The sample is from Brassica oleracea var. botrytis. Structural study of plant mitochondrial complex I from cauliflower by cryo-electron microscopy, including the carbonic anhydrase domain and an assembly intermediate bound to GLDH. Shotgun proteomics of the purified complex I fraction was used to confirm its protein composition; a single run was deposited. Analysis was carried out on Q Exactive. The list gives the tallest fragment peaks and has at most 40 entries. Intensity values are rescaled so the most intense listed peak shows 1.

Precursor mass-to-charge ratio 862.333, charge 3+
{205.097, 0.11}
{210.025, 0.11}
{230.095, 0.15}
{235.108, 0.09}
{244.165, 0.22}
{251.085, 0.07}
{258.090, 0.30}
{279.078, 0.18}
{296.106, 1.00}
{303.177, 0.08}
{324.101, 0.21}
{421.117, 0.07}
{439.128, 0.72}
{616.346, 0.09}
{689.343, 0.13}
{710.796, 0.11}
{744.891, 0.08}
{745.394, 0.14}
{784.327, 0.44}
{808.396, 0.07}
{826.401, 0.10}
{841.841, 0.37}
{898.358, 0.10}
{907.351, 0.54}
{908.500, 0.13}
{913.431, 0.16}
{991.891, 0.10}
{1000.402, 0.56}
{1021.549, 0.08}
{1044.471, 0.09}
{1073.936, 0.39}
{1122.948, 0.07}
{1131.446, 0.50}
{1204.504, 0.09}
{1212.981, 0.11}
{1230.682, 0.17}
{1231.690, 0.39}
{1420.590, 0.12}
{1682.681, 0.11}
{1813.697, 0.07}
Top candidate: C[Carbamidomethyl]YDFWMDFSEC[Carbamidomethyl]MSHC[Carbamidomethyl]REPK (0.99)
Chemical formula: C110H153N29O34S5; Matched intensity: 76%; Bond coverage: 14 of 18; Precursor neutral mass: 2583.977 Da; Order not fixed by the main ion series: S9-E10, C15-E17, P18-K19
Assignments:
{205.097, 0.11} (?)
{210.025, 0.11} (?)
{230.095, 0.15} (?)
{235.108, 0.09} (int(FS))
{244.165, 0.22} (y2)
{251.085, 0.07} (?)
{258.090, 0.30} (?)
{279.078, 0.18} (?)
{296.106, 1.00} (a2)
{303.177, 0.08} (?)
{324.101, 0.21} (b2)
{421.117, 0.07} (b3-H2O)
{439.128, 0.72} (b3)
{616.346, 0.09} (?)
{689.343, 0.13} (y5)
{710.796, 0.11} (y11 2+)
{744.891, 0.08} (?)
{745.394, 0.14} (?)
{784.327, 0.44} (y12 2+)
{808.396, 0.07} (y6-H2O)
{826.401, 0.10} (y6)
{841.841, 0.37} (y13 2+)
{898.358, 0.10} (y14-H2O 2+)
{907.351, 0.54} (y14 2+)
{908.500, 0.13} (?)
{913.431, 0.16} (y7)
{991.891, 0.10} (y15-NH3 2+)
{1000.402, 0.56} (y15 2+)
{1021.549, 0.08} (?)
{1044.471, 0.09} (y8)
{1073.936, 0.39} (y16 2+)
{1122.948, 0.07} (y17-NH3 2+)
{1131.446, 0.50} (y17 2+)
{1204.504, 0.09} (y9)
{1212.981, 0.11} (y18 2+)
{1230.682, 0.17} (?)
{1231.690, 0.39} (?)
{1420.590, 0.12} (y11)
{1682.681, 0.11} (y13)
{1813.697, 0.07} (y14)